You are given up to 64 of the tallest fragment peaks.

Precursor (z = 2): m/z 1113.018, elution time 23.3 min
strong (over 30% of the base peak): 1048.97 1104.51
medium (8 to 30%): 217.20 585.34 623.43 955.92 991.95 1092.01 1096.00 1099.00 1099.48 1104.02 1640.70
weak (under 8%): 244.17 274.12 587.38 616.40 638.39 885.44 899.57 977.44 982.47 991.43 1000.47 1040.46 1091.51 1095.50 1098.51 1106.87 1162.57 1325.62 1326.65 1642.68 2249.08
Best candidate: MAAAGGGGGGGRYYGGGNEGGRAPK
Confidence: very likely
Modified residues: none
Molecular formula: C91H141N33O31S
Bond coverage: 7 of 24
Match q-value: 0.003
Precursor neutral mass: 2224.021 Da
Fragment matches: 1104.51 prec-NH3^2+, 1104.02 prec-H2O^2+, 955.92 b22^2+, 585.34 y6, 1640.70 b19, 991.43 b23^2+, 1325.62 y13, 244.17 y2, 1162.57 y12, 885.44 y9, 982.47 y11-NH3, 274.12 b3

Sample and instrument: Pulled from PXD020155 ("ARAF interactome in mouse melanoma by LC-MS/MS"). The sample comes from Mus musculus. Sample conditions: strain: NRAS-mutated mouse melanoma cells; material: cultured melanoma cells; medium: HAM F-12 with 10% fetal bovine serum; extract: anti-ARAF immunoprecipitation, on-bead tryptic digest. Protease for the digest: trypsin. MS/MS on Q Exactive HF-X, fragmentation by HCD.